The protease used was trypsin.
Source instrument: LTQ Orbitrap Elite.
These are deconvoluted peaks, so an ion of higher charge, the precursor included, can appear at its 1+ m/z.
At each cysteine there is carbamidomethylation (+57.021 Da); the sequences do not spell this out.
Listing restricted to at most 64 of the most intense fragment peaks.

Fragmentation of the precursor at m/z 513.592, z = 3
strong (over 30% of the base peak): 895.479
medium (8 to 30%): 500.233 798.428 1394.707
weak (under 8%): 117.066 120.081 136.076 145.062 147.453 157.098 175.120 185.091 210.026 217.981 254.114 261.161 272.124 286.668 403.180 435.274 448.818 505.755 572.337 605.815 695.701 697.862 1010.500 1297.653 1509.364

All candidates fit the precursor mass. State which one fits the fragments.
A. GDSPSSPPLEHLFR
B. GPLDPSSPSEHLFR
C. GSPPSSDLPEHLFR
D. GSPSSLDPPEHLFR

D - GSPSSLDPPEHLFR.

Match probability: 99%
Peak identities: 117.066 [a2]; 120.081 [imm. F]; 145.062 [b2]; 157.098 [int. SP-CO]; 175.120 [y1]; 185.091 [int. SP]; 254.114 [int. SPS-H2O]; 261.161 [int. LF]; 272.124 [int. SPS]; 286.668 [y4^2+]; 403.180 [int. SSLD]; 435.274 [y3]; 500.233 [int. PSSLD]; 505.755 [y8^2+]; 572.337 [y4]; 605.815 [y10^2+]; 697.862 [y12^2+]; 798.428 [y6]; 895.479 [y7]; 1010.500 [y8]; 1297.653 [y11]; 1394.707 [y12]